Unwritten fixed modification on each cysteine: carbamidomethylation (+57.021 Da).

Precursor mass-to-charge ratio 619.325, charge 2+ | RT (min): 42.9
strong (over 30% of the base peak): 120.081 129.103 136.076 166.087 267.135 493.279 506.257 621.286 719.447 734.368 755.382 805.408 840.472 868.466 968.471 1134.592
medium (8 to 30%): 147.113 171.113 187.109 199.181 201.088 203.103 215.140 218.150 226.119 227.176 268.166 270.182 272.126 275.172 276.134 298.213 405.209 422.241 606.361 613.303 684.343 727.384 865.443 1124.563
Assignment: LGVYAIDTGSNK
How sure: very strong, 99%
Alternatives: nothing close
Modifications: none | Formula: C54H88N14O19 | Backbone bonds with an ion: 9 of 11 | Precursor neutral mass: 1236.635 Da | Residues whose order the peaks leave open: G9-N11
Fragment assignments:
  968.471 y9
  805.408 y8
  136.076 imm Y
  129.103 y1-H2O
  506.257 y5
  734.368 y7
  621.286 y6
  171.113 b2
  270.182 b3
  405.209 y4
  1124.563 y11
  147.113 y1

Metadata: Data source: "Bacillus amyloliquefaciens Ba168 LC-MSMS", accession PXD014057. The sample originates from Bacillus amyloliquefaciens. Recorded for this sample: strain: Ba168 (CGMCC 6462); material: culture supernatant proteins; medium: inorganic nitrogen medium (glucose, ammonium sulfate); time: 72 h; extract: ammonium sulfate precipitate, tryptic digest. The peptides come from proteins digested with trypsin. Recorded on Q Exactive.